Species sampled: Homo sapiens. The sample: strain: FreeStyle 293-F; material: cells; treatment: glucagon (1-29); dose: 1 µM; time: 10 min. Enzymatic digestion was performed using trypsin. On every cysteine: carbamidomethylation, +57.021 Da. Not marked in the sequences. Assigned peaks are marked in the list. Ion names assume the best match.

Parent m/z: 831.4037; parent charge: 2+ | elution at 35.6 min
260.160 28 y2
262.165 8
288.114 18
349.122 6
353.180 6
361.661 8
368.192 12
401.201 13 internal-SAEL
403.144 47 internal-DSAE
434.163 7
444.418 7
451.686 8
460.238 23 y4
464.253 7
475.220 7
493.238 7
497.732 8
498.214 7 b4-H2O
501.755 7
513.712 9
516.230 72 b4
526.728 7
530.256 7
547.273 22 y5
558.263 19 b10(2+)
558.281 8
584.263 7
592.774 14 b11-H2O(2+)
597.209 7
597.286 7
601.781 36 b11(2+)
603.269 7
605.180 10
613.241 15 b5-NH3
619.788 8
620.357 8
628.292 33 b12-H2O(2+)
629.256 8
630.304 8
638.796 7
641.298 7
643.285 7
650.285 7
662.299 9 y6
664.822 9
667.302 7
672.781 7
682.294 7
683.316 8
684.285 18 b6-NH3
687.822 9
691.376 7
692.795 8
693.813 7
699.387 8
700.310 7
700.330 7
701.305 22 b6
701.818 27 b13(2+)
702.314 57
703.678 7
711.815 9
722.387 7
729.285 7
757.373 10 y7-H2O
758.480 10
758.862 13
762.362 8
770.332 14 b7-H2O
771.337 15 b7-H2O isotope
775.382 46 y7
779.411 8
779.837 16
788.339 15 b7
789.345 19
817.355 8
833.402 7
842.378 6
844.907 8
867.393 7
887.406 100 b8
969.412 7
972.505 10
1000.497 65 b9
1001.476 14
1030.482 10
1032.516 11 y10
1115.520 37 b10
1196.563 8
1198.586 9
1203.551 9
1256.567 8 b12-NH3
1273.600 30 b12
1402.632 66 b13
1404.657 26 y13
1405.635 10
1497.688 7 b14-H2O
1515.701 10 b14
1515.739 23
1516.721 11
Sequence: KEEENASVIDSAELQ - very high, 99%
Modified residues: none
Matched intensity: 57%
Taxon: Homo sapiens
Observed mass: 1660.793 Da